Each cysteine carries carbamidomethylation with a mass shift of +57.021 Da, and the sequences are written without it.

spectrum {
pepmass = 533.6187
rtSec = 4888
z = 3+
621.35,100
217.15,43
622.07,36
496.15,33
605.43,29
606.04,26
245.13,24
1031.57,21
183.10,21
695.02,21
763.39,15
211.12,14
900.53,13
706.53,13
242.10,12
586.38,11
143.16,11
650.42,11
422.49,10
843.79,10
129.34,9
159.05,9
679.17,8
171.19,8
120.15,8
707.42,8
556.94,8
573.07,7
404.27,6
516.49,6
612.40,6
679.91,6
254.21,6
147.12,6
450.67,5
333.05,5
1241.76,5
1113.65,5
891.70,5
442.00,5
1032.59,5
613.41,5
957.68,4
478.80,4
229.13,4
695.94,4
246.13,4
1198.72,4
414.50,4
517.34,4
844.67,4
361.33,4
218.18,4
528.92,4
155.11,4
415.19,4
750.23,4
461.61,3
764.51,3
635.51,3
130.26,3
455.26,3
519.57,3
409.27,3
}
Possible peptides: {"LPFPLMHIDTTWK": 0.99}
Molecular formula: C77H115N17O18S
Calculated mass: 1597.8327 Da
Taxon: Methylorubrum extorquens
Precursor neutral mass: 1597.834 Da
Order taken from the database: D9-W12
Annotated peaks: 621.35 [y10 2+]; 496.15 [y12 3+]; 1031.57 [y8]; 183.10 [a2]; 695.02 [y11 2+]; 763.39 [y6]; 211.12 [b2]; 900.53 [y7]; 650.42 [y5]; 159.05 [W immonium]; 120.15 [F immonium]; 573.07 [y9 2+]; 516.49 [y8 2+]; 147.12 [y1]; 1241.76 [y10]; 1032.59 [y8 13C]; 764.51 [y6 13C]; 455.26 [b4]

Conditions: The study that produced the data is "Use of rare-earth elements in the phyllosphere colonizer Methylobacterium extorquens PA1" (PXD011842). Taxonomy: Methylorubrum extorquens PA1. Sample conditions: strain: PA1; material: bacterial cells. Digestion was done with trypsin. Instrument = Orbitrap Fusion; fragmentation = HCD. MS2 resolution: low (0.5 m/z tolerance).